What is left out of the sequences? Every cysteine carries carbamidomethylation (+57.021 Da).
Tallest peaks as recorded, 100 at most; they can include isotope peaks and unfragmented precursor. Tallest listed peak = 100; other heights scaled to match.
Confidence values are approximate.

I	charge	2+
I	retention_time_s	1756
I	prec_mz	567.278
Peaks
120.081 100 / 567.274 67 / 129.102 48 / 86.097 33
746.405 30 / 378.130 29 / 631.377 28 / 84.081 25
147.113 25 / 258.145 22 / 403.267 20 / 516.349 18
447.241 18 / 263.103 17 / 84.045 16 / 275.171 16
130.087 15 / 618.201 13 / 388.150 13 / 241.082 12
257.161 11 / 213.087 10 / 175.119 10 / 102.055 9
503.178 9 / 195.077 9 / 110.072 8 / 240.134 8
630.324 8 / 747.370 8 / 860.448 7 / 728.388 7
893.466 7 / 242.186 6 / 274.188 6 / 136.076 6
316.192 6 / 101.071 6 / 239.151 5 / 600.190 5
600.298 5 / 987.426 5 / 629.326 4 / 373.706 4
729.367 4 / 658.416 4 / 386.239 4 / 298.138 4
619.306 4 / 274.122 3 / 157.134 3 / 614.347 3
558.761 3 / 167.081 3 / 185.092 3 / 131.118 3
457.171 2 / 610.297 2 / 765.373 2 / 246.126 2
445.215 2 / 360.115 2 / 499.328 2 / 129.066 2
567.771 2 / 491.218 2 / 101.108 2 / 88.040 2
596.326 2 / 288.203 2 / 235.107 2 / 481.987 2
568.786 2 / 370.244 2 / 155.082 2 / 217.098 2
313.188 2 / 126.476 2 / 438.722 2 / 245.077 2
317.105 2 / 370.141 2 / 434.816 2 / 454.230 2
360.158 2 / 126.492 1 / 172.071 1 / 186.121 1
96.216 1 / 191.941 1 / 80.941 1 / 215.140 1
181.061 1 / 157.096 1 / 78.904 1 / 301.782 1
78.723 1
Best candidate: (-17.03)-QEFDDLKQK 99%
Formula: C50H76N12O18
Calculated monoisotopic mass: 1132.5401 Da
Bond coverage: 7 of 8
From protein: GRIP domain-containing protein (SMACR_06837, A0A8S8ZL06)
Position in protein: 658-666
Neutral mass: 1132.541 Da
Fragment annotation:
| m/z | ion |
|---|---|
| 84.045 | a1 |
| 84.081 | imm. K-NH3 |
| 86.097 | imm. L/I |
| 88.040 | imm. D |
| 101.071 | imm. Q |
| 101.108 | imm. K |
| 102.055 | imm. E |
| 120.081 | imm. F |
| 129.102 | y1-H2O |
| 130.087 | y1-NH3 |
| 147.113 | y1 |
| 213.087 | a2 |
| 235.107 | internal FD-CO |
| 241.082 | b2 |
| 242.186 | internal LK |
| 257.161 | y2-H2O |
| 258.145 | y2-NH3 |
| 263.103 | internal FD |
| 275.171 | y2 |
| 316.192 | y5(2+) |
| 360.158 | a3 |
| 370.141 | b3-H2O |
| 370.244 | internal LKQ |
| 373.706 | y6(2+) |
| 378.130 | internal FDD |
| 386.239 | y3-NH3 |
| 388.150 | b3 |
| 403.267 | y3 |
| 438.722 | y7-NH3(2+) |
| 447.241 | y7(2+) |
| 499.328 | y4-NH3 |
| 503.178 | b4 |
| 516.349 | y4 |
| 558.761 | prec-NH3(2+) |
| 567.274 | prec(2+) |
| 567.771 | prec(2+) isotope |
| 600.190 | b5-H2O |
| 614.347 | y5-NH3 |
| 618.201 | b5 |
| 631.377 | y5 |
| 728.388 | y6-H2O |
| 746.405 | y6 |
| 893.466 | y7 |

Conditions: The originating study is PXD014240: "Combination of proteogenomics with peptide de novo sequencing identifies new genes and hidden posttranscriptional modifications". Species: Sordaria macrospora. Sample conditions: strain: R19027 (wild type); genotype: wild type; genome: PRJNA391581; material: mycelium; time: 7 days; medium: BMM liquid medium; method: trypsin digestion, pH 8. Protein digestion was performed with trypsin.